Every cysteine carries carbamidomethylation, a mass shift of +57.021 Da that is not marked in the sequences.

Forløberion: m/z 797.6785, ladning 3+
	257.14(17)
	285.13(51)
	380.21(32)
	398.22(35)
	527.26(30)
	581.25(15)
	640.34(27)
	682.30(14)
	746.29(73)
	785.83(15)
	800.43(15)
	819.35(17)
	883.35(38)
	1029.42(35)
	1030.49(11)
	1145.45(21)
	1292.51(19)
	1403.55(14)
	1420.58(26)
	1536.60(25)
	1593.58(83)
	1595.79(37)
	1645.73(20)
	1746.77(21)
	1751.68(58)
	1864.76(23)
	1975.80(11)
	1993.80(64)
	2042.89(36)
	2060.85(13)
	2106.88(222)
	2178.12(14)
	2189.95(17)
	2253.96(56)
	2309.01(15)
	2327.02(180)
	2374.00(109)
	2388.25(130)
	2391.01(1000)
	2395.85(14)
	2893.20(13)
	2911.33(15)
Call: HFIEITDDQFDFHTYCM(ox)R
ID confidence: favoured, 65%
Other possibilities: HFLEITDDQFDFHTYCM(ox)R (outside chance, 35%)
Mass alone cannot separate the I and L versions.
Assignments under the best match:
ion	m/z
a_2	257.14
b_2	285.13
b_3-H2O	380.21
b_3	398.22
b_4	527.26
y_4-CH4SO	581.25
b_5	640.34
y_5-CH4SO	682.30
y_5	746.29
y_6-CH4SO	819.35
y_6	883.35
y_8	1145.45
y_9	1292.51
y_10-NH3	1403.55
y_10	1420.58
b_13	1645.73
b_14	1746.77
y_13	1751.68
y_14	1864.76
y_15-H2O	1975.80
y_15	1993.80
y_16-CH4SO	2042.89
y_16	2106.88
y_17-CH4SO	2189.95
y_17	2253.96
precursor	2391.01

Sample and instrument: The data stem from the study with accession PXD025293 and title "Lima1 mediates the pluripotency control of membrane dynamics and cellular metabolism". The sample was obtained from Mus musculus. Sample details: treatment: proximity-dependent biotinylation of Lima1 interactors; extract: anti-biotin antibody enrichment of biotinylated peptides. The proteins underwent trypsin digestion. Instrument: timsTOF Pro. Charge deconvolution was applied to those fragments whose charge was readable.